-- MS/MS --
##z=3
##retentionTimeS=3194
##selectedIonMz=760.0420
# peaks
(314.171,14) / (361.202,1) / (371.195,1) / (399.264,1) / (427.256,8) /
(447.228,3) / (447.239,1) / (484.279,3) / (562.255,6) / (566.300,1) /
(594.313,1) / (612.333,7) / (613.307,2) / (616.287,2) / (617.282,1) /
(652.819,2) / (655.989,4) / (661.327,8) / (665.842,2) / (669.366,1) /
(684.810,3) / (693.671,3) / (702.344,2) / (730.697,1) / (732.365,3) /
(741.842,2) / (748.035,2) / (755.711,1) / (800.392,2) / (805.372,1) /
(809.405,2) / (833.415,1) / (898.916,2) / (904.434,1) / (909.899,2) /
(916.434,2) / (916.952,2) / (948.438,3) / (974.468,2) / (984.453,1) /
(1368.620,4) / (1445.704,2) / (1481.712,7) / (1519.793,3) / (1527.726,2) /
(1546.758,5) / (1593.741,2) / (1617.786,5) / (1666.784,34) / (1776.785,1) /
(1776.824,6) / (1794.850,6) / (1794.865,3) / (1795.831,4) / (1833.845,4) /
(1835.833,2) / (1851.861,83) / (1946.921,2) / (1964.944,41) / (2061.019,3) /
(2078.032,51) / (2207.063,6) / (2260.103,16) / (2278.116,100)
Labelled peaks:
| m/z | ion |
|---|---|
| 447.228 | y4 |
| 562.255 | y5 +D |
| 661.327 | y6 +V |
| 732.365 | y7 +A |
| 833.415 | y8 +T |
| 948.438 | y9 +D |
| 616.287 | y12++ +GPE |
| 1368.620 | y13 +H |
| 684.810 | y13++ |
| 1481.712 | y14 +L |
| 805.372 | y15++ +Q |
| 1666.784 | y16 +G |
| 1794.850 | y17 +Q |
| 1851.861 | y18 +G |
| 1964.944 | y19 +L |
| 2078.032 | y20 +L |
| 2207.063 | y21 +E |
| 314.171 | b3 +AEL |
| 427.256 | b4 +L |
| 484.279 | b5 +G |
| 612.333 | b6 +Q |
| 669.366 | b7 +G |
| 665.842 | b13++ |
| 1445.704 | b14 +D |
| 1546.758 | b15 +T |
| 1617.786 | b16 +A |
| 809.405 | b16++ |
| 916.434 | b18++ +VD |
| 1776.824 | y17-H2O |
| 1833.845 | y18-H2O |
| 1946.921 | y19-H2O |
| 974.468 | y19-NH3++ |
| 2061.019 | y20-NH3 |
| 800.392 | b16-H2O++ |
| 399.264 | a4 |
| 2278.116 | p |
Proposed sequence: AELLGQGQLHGPEDTAVDSQGR, probability 99%
Formula: C94H152N30O36; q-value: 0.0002; Precursor neutral mass: 2277.104 Da; Residues the ladder does not order: G11-E13, S19-R22

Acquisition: The digesting enzyme was trypsin. The experiment used timsTOF HT as its mass spectrometer.